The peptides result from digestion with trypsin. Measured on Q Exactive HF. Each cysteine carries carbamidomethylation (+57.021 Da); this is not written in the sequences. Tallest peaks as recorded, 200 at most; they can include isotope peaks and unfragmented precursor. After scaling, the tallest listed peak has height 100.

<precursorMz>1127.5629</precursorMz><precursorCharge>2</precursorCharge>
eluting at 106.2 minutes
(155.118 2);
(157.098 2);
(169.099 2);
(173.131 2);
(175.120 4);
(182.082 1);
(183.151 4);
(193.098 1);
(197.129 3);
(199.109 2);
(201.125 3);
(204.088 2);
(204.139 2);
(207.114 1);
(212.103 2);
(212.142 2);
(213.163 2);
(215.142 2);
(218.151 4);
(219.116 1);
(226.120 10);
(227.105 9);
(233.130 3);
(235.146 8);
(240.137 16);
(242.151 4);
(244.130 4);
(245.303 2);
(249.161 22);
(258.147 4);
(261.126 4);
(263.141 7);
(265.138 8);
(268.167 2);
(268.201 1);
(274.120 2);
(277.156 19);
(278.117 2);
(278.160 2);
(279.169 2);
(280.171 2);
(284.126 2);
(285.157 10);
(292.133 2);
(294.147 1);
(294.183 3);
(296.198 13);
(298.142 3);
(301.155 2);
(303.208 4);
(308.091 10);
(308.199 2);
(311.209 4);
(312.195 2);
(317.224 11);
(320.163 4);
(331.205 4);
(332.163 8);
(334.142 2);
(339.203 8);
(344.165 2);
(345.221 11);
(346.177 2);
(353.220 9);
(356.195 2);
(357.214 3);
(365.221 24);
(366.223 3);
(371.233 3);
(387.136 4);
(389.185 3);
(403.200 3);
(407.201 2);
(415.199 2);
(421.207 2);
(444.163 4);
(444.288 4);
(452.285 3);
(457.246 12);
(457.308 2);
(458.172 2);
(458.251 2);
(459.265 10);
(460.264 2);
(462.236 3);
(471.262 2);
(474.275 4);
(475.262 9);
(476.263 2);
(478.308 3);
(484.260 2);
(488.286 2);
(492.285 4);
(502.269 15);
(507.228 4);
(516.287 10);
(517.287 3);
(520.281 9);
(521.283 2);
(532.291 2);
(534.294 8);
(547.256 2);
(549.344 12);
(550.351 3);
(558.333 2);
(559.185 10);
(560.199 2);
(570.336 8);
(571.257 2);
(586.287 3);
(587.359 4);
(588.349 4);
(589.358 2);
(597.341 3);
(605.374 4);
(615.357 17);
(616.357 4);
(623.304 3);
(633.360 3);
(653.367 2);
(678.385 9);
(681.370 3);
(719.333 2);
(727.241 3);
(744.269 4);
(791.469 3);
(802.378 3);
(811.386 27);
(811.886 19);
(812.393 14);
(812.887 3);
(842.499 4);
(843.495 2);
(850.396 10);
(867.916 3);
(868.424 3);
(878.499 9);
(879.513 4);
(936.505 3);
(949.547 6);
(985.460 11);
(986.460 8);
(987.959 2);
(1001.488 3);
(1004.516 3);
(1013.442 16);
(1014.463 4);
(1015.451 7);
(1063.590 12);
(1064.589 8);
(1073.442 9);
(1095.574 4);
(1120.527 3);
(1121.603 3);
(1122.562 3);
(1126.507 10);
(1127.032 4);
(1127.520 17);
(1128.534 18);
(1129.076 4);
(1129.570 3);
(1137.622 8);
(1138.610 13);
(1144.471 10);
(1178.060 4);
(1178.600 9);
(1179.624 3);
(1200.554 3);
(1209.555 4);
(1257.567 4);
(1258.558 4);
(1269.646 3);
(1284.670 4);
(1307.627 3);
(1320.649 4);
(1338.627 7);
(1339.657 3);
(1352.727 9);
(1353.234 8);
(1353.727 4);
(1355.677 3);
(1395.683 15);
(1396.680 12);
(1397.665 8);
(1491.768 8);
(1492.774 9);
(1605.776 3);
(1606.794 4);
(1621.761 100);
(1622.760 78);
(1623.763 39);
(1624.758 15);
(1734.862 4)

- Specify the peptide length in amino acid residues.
  A total of 21 residues.

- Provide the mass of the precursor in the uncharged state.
  (m/z − 1.00728) × 2 = 2253.111 Da.

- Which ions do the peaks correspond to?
  218.151,y2 +AK
365.221,y3 +F
478.308,y4 +I
549.344,y5 +A
678.385,y6 +E
791.469,y7 +L
878.499,y8 +S
949.547,y9 +A
1063.590,y10 +N
532.291,y10++
1178.600,y11 +D
1338.627,y12 +C
1395.683,y13 +G
1621.761,y15 +PE
811.386,y15++
1734.862,y16 +L
867.916,y16++
277.156,b2 +LY
520.281,b5 +VGS
633.360,b6 +L
201.125,y2-NH3
1320.649,y12-H2O
802.378,y15-H2O++
502.269,b5-H2O
615.357,b6-H2O
249.161,a2
492.285,a5
605.374,a6
157.098,internal VG
199.109,internal PE-CO
219.116,internal FA
226.120,internal VGS-H2O
227.105,internal PE
235.146,internal YV-CO
240.137,internal GSL-H2O
244.130,internal VGS
258.147,internal GSL
263.141,internal YV
284.126,internal PEG
320.163,internal YVG
357.214,internal VGSL
559.185,internal PEGCD
278.160,b2 isotope
366.223,y3 isotope
521.283,b5 isotope
550.351,y5 isotope
616.357,b6-H2O isotope
811.886,y15++ isotope
812.393,y15++ 2nd isotope
868.424,y16++ isotope
1064.589,y10 isotope
1396.680,y13 isotope
1622.760,y15 isotope
1623.763,y15 2nd isotope
1624.758,y15 3rd isotope

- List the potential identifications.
  1) LYVGSLPEGCDNASLEAIFAK (99%)

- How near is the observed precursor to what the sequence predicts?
  Referenced to the computed m/z of 1127.5566, the error is +5.5 ppm.